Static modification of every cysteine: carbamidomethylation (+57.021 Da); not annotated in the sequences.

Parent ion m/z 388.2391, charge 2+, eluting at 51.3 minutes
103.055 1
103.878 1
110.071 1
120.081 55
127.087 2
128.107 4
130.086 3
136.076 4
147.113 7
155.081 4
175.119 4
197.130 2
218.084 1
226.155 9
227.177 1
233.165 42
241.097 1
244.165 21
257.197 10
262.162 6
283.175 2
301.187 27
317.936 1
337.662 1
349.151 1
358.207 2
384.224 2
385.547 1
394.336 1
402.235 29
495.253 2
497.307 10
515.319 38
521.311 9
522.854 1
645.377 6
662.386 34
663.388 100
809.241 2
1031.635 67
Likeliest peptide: IFLTGPK, probability 99%
Chemical formula: C38H62N8O9 | Mass error: -0.4 ppm | Explained intensity: 55% | Cleavages seen: 6 of 6 | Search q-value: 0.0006 | Order taken from the database: none
Ions assigned:
103.055 1 ?
103.878 1 ?
110.071 1 ?
120.081 55 Imm-F
127.087 2 int. GP-CO
128.107 4 ?
130.086 3 y1-NH3
136.076 4 ?
147.113 7 y1
155.081 4 int. GP
175.119 4 ?
197.130 2 ?
218.084 1 ?
226.155 9 y2-H2O
227.177 1 ?
233.165 42 a2
241.097 1 ?
244.165 21 y2
257.197 10 ?
262.162 6 ?
283.175 2 y3-H2O
301.187 27 y3
317.936 1 ?
337.662 1 ?
349.151 1 ?
358.207 2 ?
384.224 2 y4-H2O
385.547 1 ?
394.336 1 ?
402.235 29 y4
495.253 2 ?
497.307 10 y5-H2O
515.319 38 y5
521.311 9 ?
522.854 1 ?
645.377 6 ?
662.386 34 y6
663.388 100 ?
809.241 2 ?
1031.635 67 ?

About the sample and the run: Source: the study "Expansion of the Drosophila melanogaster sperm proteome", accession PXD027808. Biological source: Drosophila melanogaster. Conditions of this sample: strain: w1118; material: sperm from seminal vesicles; time: 7 days old; medium: cornmeal medium. Protease used: trypsin. The measurements were made on Q Exactive.